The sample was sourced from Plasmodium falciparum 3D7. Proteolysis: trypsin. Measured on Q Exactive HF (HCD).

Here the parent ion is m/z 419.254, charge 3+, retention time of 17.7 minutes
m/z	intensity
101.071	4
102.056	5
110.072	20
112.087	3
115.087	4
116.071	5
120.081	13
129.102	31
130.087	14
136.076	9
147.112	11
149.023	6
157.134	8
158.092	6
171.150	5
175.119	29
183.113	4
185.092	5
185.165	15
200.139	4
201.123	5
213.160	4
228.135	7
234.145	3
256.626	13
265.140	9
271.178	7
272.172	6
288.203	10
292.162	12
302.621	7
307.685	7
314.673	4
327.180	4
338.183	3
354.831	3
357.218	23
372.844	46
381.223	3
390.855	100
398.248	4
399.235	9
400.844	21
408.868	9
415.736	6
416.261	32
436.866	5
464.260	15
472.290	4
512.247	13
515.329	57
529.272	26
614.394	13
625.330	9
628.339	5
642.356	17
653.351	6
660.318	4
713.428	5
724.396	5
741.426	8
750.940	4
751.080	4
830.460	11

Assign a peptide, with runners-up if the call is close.
1) KREDLVVQIR, probability 0.99

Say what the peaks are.
515.329: y4, 416.261: y3, 175.119: y1, 529.272: b4, 642.356: b5, 256.626: b4-NH3++, 614.394: y5, 512.247: b4-NH3, 288.203: y2, 399.235: y3-NH3, 265.140: b4++, 625.330: b5-NH3, 741.426: b6, 271.178: y2-NH3, 158.092: y1-NH3, 102.056: imm E, 724.396: b6-NH3, 713.428: a6, 101.071: imm Q, 398.248: y3-H2O, 112.087: imm R-NH3

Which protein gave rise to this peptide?
Importin subunit alpha (PF3D7_0812400, Q8IAW0), residues 22 to 31.

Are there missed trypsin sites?
Missed sites: 2, after K1 and R2.